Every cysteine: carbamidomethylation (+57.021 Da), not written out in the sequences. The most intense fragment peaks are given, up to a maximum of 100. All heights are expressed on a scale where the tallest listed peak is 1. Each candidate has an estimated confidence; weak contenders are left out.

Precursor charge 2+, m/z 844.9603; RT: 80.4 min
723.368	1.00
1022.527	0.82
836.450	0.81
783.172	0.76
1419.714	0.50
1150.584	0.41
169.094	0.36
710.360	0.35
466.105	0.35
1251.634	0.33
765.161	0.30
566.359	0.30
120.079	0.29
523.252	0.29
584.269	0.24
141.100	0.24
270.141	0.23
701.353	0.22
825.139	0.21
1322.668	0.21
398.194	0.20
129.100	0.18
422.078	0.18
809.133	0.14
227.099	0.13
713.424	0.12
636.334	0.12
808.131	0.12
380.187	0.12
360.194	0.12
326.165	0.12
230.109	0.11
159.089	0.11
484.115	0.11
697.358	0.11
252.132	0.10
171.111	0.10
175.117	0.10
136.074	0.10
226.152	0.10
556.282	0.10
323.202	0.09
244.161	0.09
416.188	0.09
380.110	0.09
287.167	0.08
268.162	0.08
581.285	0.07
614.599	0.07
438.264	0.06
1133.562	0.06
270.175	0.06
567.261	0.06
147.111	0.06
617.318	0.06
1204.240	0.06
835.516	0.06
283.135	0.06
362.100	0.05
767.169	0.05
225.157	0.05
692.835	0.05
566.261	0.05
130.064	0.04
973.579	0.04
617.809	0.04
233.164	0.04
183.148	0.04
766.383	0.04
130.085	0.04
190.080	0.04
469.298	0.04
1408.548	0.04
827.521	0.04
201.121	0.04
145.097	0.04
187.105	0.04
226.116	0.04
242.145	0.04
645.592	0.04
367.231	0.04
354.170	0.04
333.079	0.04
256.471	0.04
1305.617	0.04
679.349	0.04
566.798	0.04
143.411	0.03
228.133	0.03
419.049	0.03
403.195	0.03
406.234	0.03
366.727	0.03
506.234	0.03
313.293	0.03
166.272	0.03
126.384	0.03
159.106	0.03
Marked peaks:
m/z 136.074: Y immonium
m/z 159.089: W immonium
m/z 171.111: b2
m/z 175.117: y1
m/z 252.132: internal-PAT-H2O
m/z 268.162: internal-VPA
m/z 270.141: internal-PAT
m/z 270.175: b3
m/z 360.194: y3
m/z 367.231: b4
m/z 416.188: internal-TQW
m/z 438.264: b5
m/z 506.234: y4-NH3
m/z 523.252: y4
m/z 617.318: y10-H2O^2+
m/z 617.809: y10-NH3^2+
m/z 636.334: y5
m/z 697.358: internal-PATQWI
m/z 701.353: y12-H2O^2+
m/z 710.360: y12^2+
m/z 723.368: y6
m/z 836.450: y7
m/z 1022.527: y8
m/z 1133.562: y9-NH3
m/z 1150.584: y9
m/z 1251.634: y10
m/z 1322.668: y11
m/z 1419.714: y12
Putative peptide: LGVPATQWISIYNAR 0.99
Molecular formula: C78H121N21O21
Calculated monoisotopic mass: 1687.9046 Da
Explained intensity: 48%
Cleavages seen: 12 of 14
Stretches of unproven order: L1-G2, N13-A14

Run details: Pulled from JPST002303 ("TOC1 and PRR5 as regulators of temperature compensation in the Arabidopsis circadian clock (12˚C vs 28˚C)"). Organism of origin: Arabidopsis thaliana. Proteins were subjected to digestion with trypsin. For these measurements the instrument was Orbitrap Exploris 480 and fragmentation was done by HCD.